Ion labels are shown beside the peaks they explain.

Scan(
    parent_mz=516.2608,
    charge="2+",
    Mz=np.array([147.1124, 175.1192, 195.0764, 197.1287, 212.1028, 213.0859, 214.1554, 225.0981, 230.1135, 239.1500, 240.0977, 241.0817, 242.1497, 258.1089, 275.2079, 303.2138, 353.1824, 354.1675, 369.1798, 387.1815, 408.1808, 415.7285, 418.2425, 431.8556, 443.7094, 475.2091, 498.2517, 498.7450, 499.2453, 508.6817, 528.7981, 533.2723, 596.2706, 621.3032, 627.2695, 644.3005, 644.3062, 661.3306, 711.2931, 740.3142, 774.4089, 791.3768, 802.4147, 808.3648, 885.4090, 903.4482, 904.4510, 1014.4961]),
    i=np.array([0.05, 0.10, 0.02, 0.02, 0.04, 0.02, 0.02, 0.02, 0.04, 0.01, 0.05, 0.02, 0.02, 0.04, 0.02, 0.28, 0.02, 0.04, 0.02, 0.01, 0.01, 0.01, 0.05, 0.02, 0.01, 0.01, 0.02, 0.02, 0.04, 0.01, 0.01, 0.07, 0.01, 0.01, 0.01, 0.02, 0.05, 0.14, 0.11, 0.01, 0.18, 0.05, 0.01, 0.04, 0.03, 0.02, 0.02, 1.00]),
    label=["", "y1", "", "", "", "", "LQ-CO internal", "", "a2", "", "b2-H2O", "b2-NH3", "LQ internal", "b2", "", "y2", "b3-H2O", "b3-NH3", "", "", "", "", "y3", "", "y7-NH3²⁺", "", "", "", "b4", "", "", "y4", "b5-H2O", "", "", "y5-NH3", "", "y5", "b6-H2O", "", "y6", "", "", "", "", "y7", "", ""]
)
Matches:
1. QELQDDKR (confidence 99%)
Formula: C41H70N14O17 | Calculated mass: 1030.5043 Da | Bonds covered: 7 of 7 | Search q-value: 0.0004 | Protein match: Nucleoprotein TPR (TPR, P12270) | Species: Homo sapiens

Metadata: Sample: Homo sapiens. Sample details: strain: HCT116; material: cells; treatment: doxorubicin and biotin; dose: doxorubicin 1 µM; biotin 50 µM; time: 24 h; medium: McCoy's 5A with dialyzed FBS; extract: streptavidin enrichment of biotinylated proteins. Proteolysis: trypsin. Run on Q Exactive. Fragments with a clear isotope pattern were recalculated as singly charged ions.